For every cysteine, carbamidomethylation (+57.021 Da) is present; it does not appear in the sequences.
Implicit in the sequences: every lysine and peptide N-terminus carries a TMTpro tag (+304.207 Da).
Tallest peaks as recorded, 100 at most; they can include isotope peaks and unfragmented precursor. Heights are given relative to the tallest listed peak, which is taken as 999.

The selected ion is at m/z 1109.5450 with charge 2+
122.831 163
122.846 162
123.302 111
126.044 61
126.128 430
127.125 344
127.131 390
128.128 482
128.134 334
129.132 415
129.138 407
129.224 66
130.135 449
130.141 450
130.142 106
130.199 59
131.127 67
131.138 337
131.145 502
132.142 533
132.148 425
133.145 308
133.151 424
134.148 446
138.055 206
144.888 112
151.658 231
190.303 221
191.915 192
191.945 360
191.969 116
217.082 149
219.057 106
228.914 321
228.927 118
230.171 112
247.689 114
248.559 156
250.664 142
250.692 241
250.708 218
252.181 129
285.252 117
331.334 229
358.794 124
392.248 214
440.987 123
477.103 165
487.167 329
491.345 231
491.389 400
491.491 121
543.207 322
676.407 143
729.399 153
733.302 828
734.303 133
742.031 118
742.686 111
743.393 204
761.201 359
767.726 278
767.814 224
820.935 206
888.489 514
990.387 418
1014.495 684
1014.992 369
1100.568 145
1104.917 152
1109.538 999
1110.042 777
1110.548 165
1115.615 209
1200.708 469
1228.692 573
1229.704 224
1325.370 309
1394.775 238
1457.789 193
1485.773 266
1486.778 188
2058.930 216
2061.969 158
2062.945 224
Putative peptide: SAGRPDAVGLPCPGGSEDTA (highly likely)
Theoretical neutral mass: 2217.0657 Da; Mass error: +4.4 ppm; Matched intensity: 63%; Backbone bonds with an ion: 7 of 19; Residues the ladder does not order: A2-R4, P5-D6, A7-G9, P11-C12, P13-D18, T19-A20
Matched peaks: 733.302 y8, 990.387 y10, 392.248 b1, 676.407 b4, 888.489 b6, 1115.615 b9, 1228.692 b10, 1485.773 b12, 743.393 b12²⁺, 1014.495 b18²⁺, 1200.708 a10, 1457.789 a12, 1109.538 prec²⁺, 543.207 int(PGGSED), 126.128 reporter, 127.125 reporter, 127.131 reporter, 128.128 reporter, 128.134 reporter, 129.132 reporter, 129.138 reporter, 130.135 reporter, 130.141 reporter, 130.142 reporter, 131.138 reporter, 131.145 reporter, 132.142 reporter, 132.148 reporter, 133.145 reporter, 133.151 reporter, 134.148 reporter, 734.303 y8+i, 1014.992 b18²⁺+i, 1110.042 prec²⁺+i, 1110.548 prec²⁺+2i, 1229.704 b10+i, 1486.778 b12+i

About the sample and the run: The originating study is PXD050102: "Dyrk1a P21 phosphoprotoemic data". The biological material was derived from Mus musculus. Sample details: material: whole brain; time: postnatal day 21; extract: phosphopeptide immunoaffinity enrichment. Cleaved with trypsin. Data were collected with HCD fragmentation on Orbitrap Fusion.